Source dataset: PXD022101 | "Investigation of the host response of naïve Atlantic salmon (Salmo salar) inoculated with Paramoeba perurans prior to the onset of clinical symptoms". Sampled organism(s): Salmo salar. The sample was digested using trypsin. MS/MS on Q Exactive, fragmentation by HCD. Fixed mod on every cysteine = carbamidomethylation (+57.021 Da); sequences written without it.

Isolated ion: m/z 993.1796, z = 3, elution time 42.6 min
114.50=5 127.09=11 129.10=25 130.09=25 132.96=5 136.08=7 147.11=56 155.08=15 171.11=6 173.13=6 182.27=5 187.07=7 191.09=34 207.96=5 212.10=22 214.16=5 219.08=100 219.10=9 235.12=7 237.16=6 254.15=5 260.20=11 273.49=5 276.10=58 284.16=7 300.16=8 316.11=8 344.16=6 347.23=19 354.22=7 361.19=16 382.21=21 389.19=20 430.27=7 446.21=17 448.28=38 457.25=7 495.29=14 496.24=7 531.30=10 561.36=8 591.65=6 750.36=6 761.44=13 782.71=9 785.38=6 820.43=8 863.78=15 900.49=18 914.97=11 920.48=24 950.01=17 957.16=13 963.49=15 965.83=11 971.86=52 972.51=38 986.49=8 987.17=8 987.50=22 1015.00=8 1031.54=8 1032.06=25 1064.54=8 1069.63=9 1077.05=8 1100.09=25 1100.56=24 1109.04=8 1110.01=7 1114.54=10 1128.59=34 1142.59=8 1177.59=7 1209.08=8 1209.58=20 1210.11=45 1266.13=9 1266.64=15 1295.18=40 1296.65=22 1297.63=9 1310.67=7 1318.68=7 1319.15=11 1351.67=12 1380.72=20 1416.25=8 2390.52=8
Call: M(ox)AGLGLYGHYVRPHVGTYLDEAITSIK (prob. 99%)
PTMs: oxidation on M1 | Calculated monoisotopic mass: 2976.5168 Da | Error: +0.1 ppm | Explained intensity: 64% | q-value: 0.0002 | Observed mass: 2976.517 Da
Annotation: b2 (219.08); b3 (276.10); y1 (147.11); y21++ (1210.11); y23++ (1295.18); y4 (448.28); y9-NH3 (972.51); a2 (191.09); y20++ (1128.59); y19++ (1100.09); y1-NH3 (130.09); y1-H2O (129.10); y25+++ (920.48); b3-CH4SO (212.10); p-NH3+++ (987.50); b5-CH4SO (382.21); b22++ 13C (1209.58); b4 (389.19); y3 (347.23); y16++ (900.49); b5 (446.21); y17++ (950.01); a4 (361.19); b2-CH4SO (155.08); y22++ (1266.64); b6-CH4SO (495.29); y7 (761.44); y2 (260.20); b20++ (1109.04); p-H2O+++ (987.17); y5 (561.36); y18++ (1031.54); b18-NH3++ (986.49); internal DEA (316.11); b22++ (1209.08); immonium Y (136.08); internal PH (235.12); y12 (1310.67); y4-H2O (430.27); internal GL (171.11)